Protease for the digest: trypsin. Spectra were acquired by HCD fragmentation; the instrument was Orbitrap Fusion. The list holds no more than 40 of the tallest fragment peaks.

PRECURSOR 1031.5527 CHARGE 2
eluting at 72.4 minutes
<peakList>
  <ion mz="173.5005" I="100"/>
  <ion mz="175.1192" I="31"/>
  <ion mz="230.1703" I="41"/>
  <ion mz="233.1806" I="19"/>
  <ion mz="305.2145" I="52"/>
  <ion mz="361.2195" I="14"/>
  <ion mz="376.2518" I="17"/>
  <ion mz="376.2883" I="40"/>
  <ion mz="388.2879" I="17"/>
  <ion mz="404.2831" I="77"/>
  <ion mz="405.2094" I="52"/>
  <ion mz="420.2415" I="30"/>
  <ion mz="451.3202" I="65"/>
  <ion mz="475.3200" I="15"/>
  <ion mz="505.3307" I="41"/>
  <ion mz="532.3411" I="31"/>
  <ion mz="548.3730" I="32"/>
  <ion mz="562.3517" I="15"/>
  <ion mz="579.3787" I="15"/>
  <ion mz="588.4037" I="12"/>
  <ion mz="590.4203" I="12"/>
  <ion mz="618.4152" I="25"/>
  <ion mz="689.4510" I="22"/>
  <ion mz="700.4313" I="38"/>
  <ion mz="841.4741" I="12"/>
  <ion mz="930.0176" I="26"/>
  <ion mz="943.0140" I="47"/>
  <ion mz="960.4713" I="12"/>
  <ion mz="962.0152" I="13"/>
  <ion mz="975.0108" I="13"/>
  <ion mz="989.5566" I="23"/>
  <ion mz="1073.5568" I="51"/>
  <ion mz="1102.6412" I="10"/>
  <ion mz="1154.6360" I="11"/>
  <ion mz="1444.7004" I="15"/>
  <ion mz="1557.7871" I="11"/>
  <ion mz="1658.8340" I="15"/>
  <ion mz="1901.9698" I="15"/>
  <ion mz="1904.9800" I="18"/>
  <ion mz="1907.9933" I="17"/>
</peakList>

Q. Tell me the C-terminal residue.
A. Arginine, R.

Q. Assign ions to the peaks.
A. 175.12 is y1; 305.21 is tag ion; 376.29 is a1; 404.28 is b1; 405.21 is y3; 505.33 is b2; 590.42 is a3; 618.42 is b3; 689.45 is b4; 960.47 is y9; 989.56 is b7; 1073.56 is y10; 1102.64 is b8; 1444.70 is y14; 1557.79 is y15; 1658.83 is y16

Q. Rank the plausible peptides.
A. [+304.2071]-VTIANADLALAQGDTER
Match probability: 99%